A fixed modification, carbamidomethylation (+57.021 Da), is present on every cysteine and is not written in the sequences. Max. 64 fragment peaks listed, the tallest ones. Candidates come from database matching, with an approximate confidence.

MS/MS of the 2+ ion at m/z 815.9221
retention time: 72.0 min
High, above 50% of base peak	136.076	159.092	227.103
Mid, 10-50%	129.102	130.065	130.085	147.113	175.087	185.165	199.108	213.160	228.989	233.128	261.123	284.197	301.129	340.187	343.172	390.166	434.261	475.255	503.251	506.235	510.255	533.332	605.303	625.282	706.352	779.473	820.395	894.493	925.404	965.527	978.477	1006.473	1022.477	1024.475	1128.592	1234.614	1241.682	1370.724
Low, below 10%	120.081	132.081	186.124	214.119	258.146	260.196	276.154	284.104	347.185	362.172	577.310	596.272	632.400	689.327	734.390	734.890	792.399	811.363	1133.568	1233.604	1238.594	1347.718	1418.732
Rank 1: YPELYADFVVSSLK, 0.99
Theoretical neutral mass: 1629.8290 Da
Intensity explained: 42%
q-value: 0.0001
Precursor neutral mass: 1629.830 Da
Fragment assignments: Y immonium (136.076), y10 (1128.592), b3 (390.166), PEL internal (340.187), y9 (965.527), a2 (233.128), y11 (1241.682), b2 (261.123), y4 (434.261), y1 (147.113), y5 (533.332), y8 (894.493), y12 (1370.724), y1-H2O (129.102), a4 (475.255), b4 (503.251), y7 (779.473), y1-NH3 (130.085), y13²⁺ isotope (734.890), y2 (260.196), F immonium (120.081), y6 (632.400), a3 (362.172), y13²⁺ (734.390)

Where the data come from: Recorded for this sample: organism: Metallosphaera javensis; material: whole cells; treatment: none (host monoculture). Proteins were digested with trypsin. Mass spectrometer: Orbitrap Exploris 480. Fragmentation method: HCD.